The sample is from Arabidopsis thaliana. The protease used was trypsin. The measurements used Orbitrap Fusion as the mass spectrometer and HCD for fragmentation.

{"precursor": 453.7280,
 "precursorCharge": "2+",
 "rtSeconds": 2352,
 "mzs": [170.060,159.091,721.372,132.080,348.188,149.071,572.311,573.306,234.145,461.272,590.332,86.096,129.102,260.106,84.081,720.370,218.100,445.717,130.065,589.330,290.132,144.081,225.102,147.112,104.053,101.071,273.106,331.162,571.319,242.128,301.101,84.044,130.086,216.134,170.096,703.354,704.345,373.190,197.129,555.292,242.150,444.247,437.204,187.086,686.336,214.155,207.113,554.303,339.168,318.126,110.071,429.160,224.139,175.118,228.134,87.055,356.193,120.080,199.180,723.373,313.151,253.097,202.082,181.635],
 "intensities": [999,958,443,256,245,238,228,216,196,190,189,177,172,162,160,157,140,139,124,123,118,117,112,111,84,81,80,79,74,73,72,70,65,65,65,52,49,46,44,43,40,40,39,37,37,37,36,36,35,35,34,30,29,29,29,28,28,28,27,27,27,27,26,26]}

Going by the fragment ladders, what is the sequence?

The precursor ion (m/z 453.7280, charge 2+) has a neutral mass of 905.441 Da.

The y series is read from the C-terminus and starts from water plus a proton (19.018):
y1 147.112: +128.094 = K
y2 234.145: +87.033 = S
y3 348.188: +114.043 = N
y4 461.272: +113.084 = L/I
y5 589.330: +128.058 = Q
y6 720.370: +131.040 = M
Remaining mass between the last y ion and MH+: 186.08 = W

The matched peptide reads WMQLNSK and has a calculated mass of 905.443 Da. The steps do not tell L from I, so the letters chosen there are not shown by the ladders.

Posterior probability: 99%
Labelled peaks:
Q-NH3 immonium 84.044
K-NH3 immonium 84.081
L/I immonium 86.096
N immonium 87.055
Q immonium 101.071
M immonium 104.053
y1-H2O 129.102
y1-NH3 130.086
y1 147.112
W immonium 159.091
y2-H2O 216.134
y2 234.145
a2 290.132
b2 318.126
y3-NH3 331.162
y3 348.188
QLN internal 356.193
MQL internal 373.190
b3-NH3 429.160
y4-NH3 444.247
y4 461.272
y5-H2O 571.319
y5 589.330
y6 720.370